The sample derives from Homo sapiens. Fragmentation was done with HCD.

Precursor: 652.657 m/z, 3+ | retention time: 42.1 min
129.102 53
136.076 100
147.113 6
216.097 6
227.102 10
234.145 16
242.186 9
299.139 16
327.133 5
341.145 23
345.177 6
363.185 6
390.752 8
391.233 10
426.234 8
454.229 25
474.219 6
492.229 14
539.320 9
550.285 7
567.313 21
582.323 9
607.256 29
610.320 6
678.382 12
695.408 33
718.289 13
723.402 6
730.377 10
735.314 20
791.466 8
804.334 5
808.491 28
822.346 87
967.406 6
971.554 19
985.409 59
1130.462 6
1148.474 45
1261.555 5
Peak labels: y_1-H2O 129.102 | immonium Y 136.076 | y_1 147.113 | int SQ 216.097 | int PE 227.102 | y_2 234.145 | b_2 242.186 | int YY-CO 299.139 | int YY 327.133 | int PEN 341.145 | y_3-H2O 345.177 | y_3 363.185 | int PENL 454.229 | y_4-H2O 474.219 | y_4 492.229 | int PENLL 567.313 | b_5 582.323 | y_5 607.256 | b_6-NH3 678.382 | b_6 695.408 | y_6-NH3 718.289 | int PENLLY 730.377 | y_6 735.314 | b_7-NH3 791.466 | y_7-H2O 804.334 | b_7 808.491 | y_7 822.346 | y_8-H2O 967.406 | b_8 971.554 | y_8 985.409 | y_9-H2O 1130.462 | y_9 1148.474 | y_10 1261.555
Plausible peptides:
  LKPENLLYYSQDEESK	confident
Elemental formula: C87H134N20O31; Bonds covered: 12 of 15; Source protein: Calcium/calmodulin-dependent protein kinase type 1D (CAMK1D, Q8IU85); Protein positions: 145-160; Organism: Homo sapiens